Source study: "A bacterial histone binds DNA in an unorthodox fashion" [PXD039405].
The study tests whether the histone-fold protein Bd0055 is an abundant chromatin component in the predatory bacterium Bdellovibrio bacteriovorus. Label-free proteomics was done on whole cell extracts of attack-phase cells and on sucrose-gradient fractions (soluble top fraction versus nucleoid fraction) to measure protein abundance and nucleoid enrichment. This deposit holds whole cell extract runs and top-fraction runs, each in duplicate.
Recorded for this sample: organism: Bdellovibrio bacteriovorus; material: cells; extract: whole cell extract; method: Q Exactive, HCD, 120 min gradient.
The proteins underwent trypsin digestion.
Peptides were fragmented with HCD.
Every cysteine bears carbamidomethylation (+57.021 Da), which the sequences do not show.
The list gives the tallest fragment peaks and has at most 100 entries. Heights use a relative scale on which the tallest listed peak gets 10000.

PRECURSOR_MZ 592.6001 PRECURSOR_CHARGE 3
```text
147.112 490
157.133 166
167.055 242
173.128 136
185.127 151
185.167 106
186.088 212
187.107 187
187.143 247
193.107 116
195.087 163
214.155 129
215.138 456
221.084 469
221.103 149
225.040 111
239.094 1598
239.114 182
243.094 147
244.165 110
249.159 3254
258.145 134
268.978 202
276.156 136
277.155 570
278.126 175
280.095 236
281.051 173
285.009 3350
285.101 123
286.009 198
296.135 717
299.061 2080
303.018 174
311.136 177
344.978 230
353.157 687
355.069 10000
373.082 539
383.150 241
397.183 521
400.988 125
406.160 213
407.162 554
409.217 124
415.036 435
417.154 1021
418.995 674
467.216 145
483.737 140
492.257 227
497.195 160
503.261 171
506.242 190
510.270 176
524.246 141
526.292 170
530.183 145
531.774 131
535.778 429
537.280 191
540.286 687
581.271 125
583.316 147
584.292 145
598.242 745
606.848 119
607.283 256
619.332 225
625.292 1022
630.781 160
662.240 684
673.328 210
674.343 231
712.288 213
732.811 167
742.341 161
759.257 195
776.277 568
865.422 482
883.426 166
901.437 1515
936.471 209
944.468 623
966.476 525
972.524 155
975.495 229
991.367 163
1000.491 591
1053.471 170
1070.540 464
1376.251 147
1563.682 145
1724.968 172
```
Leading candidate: YITGHTLDVNGGMHM[+15.9949]N [very likely, 90%]
Share of listed intensity explained: 21% | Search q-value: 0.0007 | Stretches of unproven order: Y1-I2, T3-T6, L7-D8, G11-M13, M15-N16
Annotated peaks:
* 249.16 = a2
* 277.16 = b2
* 280.10 = y2
* 353.16 = y3-CH4SO
* 417.15 = y3
* 530.18 = y4-H2O
* 598.24 = y6-CH4SO
* 662.24 = y6
* 673.33 = b6
* 759.26 = y7-NH3
* 776.28 = y7
* 883.43 = b8-H2O
* 901.44 = b8